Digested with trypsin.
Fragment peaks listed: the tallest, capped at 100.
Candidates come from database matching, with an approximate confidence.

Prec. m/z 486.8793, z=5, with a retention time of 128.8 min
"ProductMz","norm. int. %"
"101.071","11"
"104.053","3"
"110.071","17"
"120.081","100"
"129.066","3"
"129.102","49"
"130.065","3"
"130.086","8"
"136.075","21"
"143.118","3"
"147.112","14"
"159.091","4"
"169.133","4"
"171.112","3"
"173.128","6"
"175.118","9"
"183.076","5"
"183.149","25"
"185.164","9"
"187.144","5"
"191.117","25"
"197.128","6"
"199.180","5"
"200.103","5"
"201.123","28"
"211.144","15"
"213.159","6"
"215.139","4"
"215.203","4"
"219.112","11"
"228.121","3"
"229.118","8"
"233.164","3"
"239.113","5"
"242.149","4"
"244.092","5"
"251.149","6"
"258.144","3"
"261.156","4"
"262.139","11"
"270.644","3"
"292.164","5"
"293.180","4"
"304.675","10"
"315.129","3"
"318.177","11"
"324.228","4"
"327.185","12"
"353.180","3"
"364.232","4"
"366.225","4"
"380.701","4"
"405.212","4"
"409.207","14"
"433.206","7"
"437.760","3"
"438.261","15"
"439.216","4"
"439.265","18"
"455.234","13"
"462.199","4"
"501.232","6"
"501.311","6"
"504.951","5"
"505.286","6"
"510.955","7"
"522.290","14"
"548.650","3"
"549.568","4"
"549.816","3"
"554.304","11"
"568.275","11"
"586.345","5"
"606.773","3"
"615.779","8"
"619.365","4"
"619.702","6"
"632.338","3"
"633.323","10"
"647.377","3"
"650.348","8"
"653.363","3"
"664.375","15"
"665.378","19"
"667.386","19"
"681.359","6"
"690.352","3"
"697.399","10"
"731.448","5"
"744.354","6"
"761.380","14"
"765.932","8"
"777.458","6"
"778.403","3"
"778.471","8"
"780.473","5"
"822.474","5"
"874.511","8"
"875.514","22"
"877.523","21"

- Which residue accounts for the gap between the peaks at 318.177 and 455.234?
  The interval measures 137.057 and matches histidine (H), residue mass 137.059.

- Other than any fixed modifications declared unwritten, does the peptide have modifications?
  Negative.

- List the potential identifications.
  FAQDIVLLHTVGMKPIIVHGGGK
How sure: very strong
Runners-up: nothing close

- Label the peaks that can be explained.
  147.112 y1 | 261.156 y3 | 318.177 y4 | 455.234 y5 | 228.121 y5++ | 554.304 y6 | 667.386 y7 | 780.473 y8 | 877.523 y9 | 439.265 y9++ | 293.180 y9+++ | 697.399 y14++ | 765.932 y15++ | 510.955 y15+++ | 822.474 y16++ | 548.650 y16+++ | 586.345 y17+++ | 619.365 y18+++ | 219.112 b2 | 462.199 b4 | 129.102 y1-H2O | 130.086 y1-NH3 | 191.117 a2 | 258.144 int(TVG) | 315.129 int(AQD) | 324.228 int(PII) | 364.232 int(LLH) | 101.071 Q immonium | 104.053 M immonium | 110.071 H immonium | 120.081 F immonium | 619.702 y18+++ iso1

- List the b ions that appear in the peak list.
  b2 and b4.